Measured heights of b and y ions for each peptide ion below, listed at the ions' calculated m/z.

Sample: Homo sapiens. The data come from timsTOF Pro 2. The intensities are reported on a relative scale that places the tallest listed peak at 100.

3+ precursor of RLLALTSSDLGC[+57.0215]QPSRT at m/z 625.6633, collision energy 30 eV
(363.199 | 35) = y3
(383.277 | 25) = b3
(460.251 | 54) = y4
(479.272 | 66) = b9²⁺
(567.398 | 100) = b5
(588.310 | 6) = y5
(644.340 | 25) = b12²⁺
(668.445 | 42) = b6
(748.341 | 19) = y6
(755.477 | 11) = b7
(800.412 | 21) = b15²⁺
(805.362 | 70) = y7
(842.509 | 12) = b8
(957.536 | 40) = b9
(1033.473 | 11) = y9
(1070.620 | 32) = b10
(1127.642 | 50) = b11
(1287.673 | 5) = b12

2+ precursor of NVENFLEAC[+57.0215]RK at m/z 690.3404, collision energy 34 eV
(457.204 | 66) = b4
(463.245 | 100) = y3
(534.282 | 56) = y4
(604.273 | 34) = b5
(663.324 | 100) = y5
(776.408 | 84) = y6
(923.477 | 32) = y7
(1037.520 | 57) = y8
(1166.562 | 37) = y9

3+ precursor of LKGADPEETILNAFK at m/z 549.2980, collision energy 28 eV
(240.134 | 80) = y4²⁺
(243.140 | 77) = b5²⁺
(294.181 | 56) = y2
(365.218 | 32) = y3
(370.245 | 57) = b4
(420.709 | 63) = b8²⁺
(471.232 | 54) = b9²⁺
(479.261 | 18) = y4
(485.272 | 74) = b5
(527.774 | 84) = b10²⁺
(582.325 | 36) = b6
(592.345 | 42) = y5
(705.429 | 64) = y6
(711.367 | 53) = b7
(766.901 | 56) = y14²⁺
(806.477 | 100) = y7
(840.410 | 50) = b8
(935.520 | 50) = y8
(941.457 | 43) = b9
(1054.542 | 17) = b10
(1167.626 | 30) = b11

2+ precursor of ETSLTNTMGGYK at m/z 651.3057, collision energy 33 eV
(555.260 | 76) = y5
(656.307 | 100) = y6
(770.350 | 57) = y7
(871.398 | 36) = y8
(984.482 | 9) = y9
(992.435 | 70) = b10
(1071.514 | 70) = y10

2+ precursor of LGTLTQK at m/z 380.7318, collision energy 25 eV
(272.160 | 22) = b3
(275.171 | 22) = y2
(376.219 | 66) = y3
(489.303 | 75) = y4
(590.351 | 31) = y5
(647.372 | 100) = y6

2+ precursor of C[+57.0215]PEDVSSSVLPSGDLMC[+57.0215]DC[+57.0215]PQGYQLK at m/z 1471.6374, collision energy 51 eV
(388.255 | 51) = y3
(601.229 | 69) = b5
(688.261 | 48) = b6
(833.452 | 74) = y7
(862.325 | 70) = b8
(961.393 | 100) = b9
(993.482 | 67) = y8
(1074.477 | 55) = b10

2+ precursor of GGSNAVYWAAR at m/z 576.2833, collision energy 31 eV
(387.162 | 54) = b5
(486.231 | 48) = b6
(503.272 | 59) = y4
(666.336 | 100) = y5
(765.404 | 58) = y6
(836.441 | 98) = y7